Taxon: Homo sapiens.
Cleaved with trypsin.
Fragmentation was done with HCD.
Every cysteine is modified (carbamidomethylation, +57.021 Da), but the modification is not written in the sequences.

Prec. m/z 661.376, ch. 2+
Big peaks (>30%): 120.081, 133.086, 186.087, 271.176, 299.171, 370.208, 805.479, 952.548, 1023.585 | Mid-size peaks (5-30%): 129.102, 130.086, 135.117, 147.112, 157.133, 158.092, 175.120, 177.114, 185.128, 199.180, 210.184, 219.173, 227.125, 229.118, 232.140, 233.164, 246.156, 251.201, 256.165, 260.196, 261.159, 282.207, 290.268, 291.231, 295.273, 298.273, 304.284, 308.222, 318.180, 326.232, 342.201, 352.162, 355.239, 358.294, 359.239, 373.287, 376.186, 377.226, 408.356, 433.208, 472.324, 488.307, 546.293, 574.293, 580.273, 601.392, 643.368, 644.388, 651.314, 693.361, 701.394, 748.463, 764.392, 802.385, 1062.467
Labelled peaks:
y_1 147.112
y_2 260.196
y_4 488.307
y_5 601.392
y_6 748.463
y_7 805.479
y_8 952.548
y_9 1023.585
b_2 186.087
b_3 299.171
b_4 370.208
b_6 574.293
y_1-H2O 129.102
y_1-NH3 130.086
a_2 158.092
a_3 271.176
internal AL-CO 157.133
internal AL 185.128
internal LD 229.118
internal FL-CO 233.164
internal ALA 256.165
internal FL 261.159
internal GFL 318.180
internal LDL 342.201
internal FGF 352.162
internal FLD 376.186
internal GFLD 433.208
F immonium 120.081
What it could be:
1. [Carbamyl]-AALAFGFLDLLK | 0.99
PTMs: carbamylation on the N-terminus | Elemental formula: C64H100N14O16 | Cleavages seen: 9 of 11 | Protein's organism: Homo sapiens | Observed mass: 1320.737 Da | Order not shown by the fragments: A1-A2, D9-L10